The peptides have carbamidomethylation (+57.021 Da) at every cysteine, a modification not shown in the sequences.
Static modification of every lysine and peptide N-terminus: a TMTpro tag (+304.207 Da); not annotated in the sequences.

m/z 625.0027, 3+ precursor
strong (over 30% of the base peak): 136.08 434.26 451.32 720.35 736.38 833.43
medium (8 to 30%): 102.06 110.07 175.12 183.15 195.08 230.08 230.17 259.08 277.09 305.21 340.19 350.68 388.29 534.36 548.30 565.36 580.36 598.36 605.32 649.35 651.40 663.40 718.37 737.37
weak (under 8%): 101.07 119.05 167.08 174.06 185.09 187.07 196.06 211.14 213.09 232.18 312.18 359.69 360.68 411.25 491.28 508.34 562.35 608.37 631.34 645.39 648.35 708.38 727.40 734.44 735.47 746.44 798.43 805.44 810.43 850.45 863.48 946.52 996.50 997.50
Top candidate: EGGTSPIEM(ox)AEK
Est. probability: 99%
Elemental formula: C67[13C]14H135N15[15N]4O28S
Calculated monoisotopic mass: 1871.9796 Da
Error: +3.6 ppm
Share of listed intensity explained: 40%
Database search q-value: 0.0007
Order taken from the database: none
Peak labels: 102.06 is imm. E, 305.21 is intact tag, 340.19 is internal PIE, 434.26 is b1, 451.32 is y1, 491.28 is b2, 548.30 is b3, 562.35 is y2-H2O, 580.36 is y2, 631.34 is b4-H2O, 649.35 is b4, 651.40 is y3, 708.38 is a5, 718.37 is b5-H2O, 734.44 is y4-CH4SO, 736.38 is b5, 798.43 is y4, 805.44 is a6, 833.43 is b6, 863.48 is y5-CH4SO, 946.52 is b7

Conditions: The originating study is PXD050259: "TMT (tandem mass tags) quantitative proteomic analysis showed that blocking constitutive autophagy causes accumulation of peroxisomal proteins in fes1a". Organism(s): Arabidopsis thaliana. The study asks how autophagy contributes to acquired thermotolerance in Arabidopsis lacking the HSP70 co-chaperone FES1a. atg7 and atg7 fes1a seedlings were heat-acclimated, exposed to lethal heat stress and allowed to recover for 24 h, with unstressed seedlings as controls, in three biological replicates. Proteomes were compared by TMT quantitative proteomics. Sample conditions: material: seedlings; medium: MS solid medium. Enzyme used for proteolysis: trypsin. Which instrument and fragmentation? Q Exactive HF and HCD.